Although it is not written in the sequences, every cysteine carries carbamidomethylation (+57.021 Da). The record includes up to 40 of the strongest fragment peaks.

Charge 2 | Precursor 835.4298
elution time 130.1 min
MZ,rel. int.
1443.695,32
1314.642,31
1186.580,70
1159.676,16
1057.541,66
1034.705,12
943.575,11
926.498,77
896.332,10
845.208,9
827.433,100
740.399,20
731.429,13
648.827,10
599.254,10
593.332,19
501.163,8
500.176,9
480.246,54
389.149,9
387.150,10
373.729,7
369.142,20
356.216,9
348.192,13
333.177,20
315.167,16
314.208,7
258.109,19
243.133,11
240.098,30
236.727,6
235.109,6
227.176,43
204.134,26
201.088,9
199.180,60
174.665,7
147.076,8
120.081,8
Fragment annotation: y2 (204.13), y3 (333.18), y4 (480.25), y5 (593.33), y6 (740.40), y7 (827.43), y8 (926.50), y9 (1057.54), y10 (1186.58), y11 (1314.64), y12 (1443.70), b2 (227.18), b3 (356.22), y3-18 (315.17), y11-18^2 (648.83), a2 (199.18), internal SF (235.11), internal EQ-18 (240.10), internal LE (243.13), internal EQ (258.11), internal SFL (348.19), internal EQE-18 (369.14), internal EQE (387.15), internal QEM (389.15), imm F (120.08)
Peptide candidates:
#1 LLEQEMVSFLFEGK, 0.99
Modifications: none; Theoretical neutral mass: 1668.8433 Da; Mass error: +1.0 ppm; Share of listed intensity explained: 85%; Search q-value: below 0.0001; Neutral mass: 1668.845 Da

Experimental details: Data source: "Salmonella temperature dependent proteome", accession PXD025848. Species: Salmonella enterica subsp. enterica serovar Typhimurium str. 14028S. The study examines how Salmonella Typhimurium adapts its proteome to growth outside the host, combining nutrient-rich (LB) or minimal (PCN) medium with growth temperatures from 8 °C to 37 °C. Whole-cell lysates of wild-type cultures at late-log phase were analysed by label-free quantification, with three biological replicates per condition. Each lower temperature was compared with 37 °C in the same medium. Experimental condition: strain: 14028s (NCTC 12023); genotype: wild type; material: whole cell lysate; treatment: growth temperature 20 °C; medium: LB medium. Proteins were digested with trypsin. Measurements were performed with Q Exactive as the instrument.